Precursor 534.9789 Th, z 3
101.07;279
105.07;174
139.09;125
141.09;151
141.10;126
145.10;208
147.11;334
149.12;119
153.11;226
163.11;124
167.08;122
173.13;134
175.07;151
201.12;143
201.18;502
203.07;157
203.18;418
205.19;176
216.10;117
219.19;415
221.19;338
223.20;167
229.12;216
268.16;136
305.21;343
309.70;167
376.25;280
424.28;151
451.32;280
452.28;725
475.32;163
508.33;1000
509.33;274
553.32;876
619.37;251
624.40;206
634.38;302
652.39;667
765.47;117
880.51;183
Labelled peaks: 451.32 [y1]; 508.33 [y2]; 452.28 [b1]; 553.32 [b2]; 652.39 [b3]; 880.51 [b5]; 619.37 [y3-NH3]; 634.38 [b3-H2O]; 424.28 [a1]; 624.40 [a3]; 173.13 [int. TV-CO]; 175.07 [int. DS-CO]; 201.12 [int. TV]; 203.07 [int. DS]; 216.10 [int. SQ]; 229.12 [int. LD]; 101.07 [immonium Q]; 305.21 [whole tag]
Best candidate: (+304.21)-FTVLDSQGK(+304.21)
Confidence in the match: almost certain
Other contenders: none
PTMs: an iTRAQ 8-plex tag on the N-terminus and an iTRAQ 8-plex tag on K9
Calculated monoisotopic mass: 1601.9238 Da
Cleavages seen: 6 of 8
Observed mass: 1601.915 Da

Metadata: The sample was taken from Capra hircus. Experimental condition: strain: Anhui white goat; material: ovary; itraq mix: prepubertal and pubertal ovaries. The protein sample was treated with trypsin for digestion. Tandem mass spectra were obtained on Q Exactive HF.